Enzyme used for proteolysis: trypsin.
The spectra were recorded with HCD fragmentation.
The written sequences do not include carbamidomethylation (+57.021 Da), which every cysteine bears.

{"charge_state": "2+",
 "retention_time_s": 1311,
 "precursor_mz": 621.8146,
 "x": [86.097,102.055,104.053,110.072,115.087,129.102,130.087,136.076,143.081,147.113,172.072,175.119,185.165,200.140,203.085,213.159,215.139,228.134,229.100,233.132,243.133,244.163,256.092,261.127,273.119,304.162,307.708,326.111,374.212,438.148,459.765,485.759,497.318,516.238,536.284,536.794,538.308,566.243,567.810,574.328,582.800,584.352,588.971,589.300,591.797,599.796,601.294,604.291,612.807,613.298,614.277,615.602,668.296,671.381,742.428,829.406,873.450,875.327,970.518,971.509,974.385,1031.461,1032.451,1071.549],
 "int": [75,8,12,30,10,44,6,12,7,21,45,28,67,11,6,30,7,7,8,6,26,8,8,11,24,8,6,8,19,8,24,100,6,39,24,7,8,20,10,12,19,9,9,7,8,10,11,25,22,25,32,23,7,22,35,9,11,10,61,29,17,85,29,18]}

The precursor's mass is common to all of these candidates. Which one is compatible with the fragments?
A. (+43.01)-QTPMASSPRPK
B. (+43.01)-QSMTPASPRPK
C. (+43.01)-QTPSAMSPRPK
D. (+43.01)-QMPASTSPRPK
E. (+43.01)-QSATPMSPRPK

Best fit: A

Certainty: 99%
Explained peaks: [(147.113, "y1"), (244.163, "y2"), (497.318, "y4"), (584.352, "y5"), (671.381, "y6"), (742.428, "y7"), (873.450, "y8"), (970.518, "y9"), (485.759, "y9(2+)"), (1071.549, "y10"), (536.284, "y10(2+)"), (172.072, "b1"), (273.119, "b2"), (129.102, "y1-H2O"), (130.087, "y1-NH3"), (256.092, "b2-NH3"), (612.807, "prec-H2O(2+)"), (613.298, "prec-NH3(2+)"), (104.053, "immonium M")]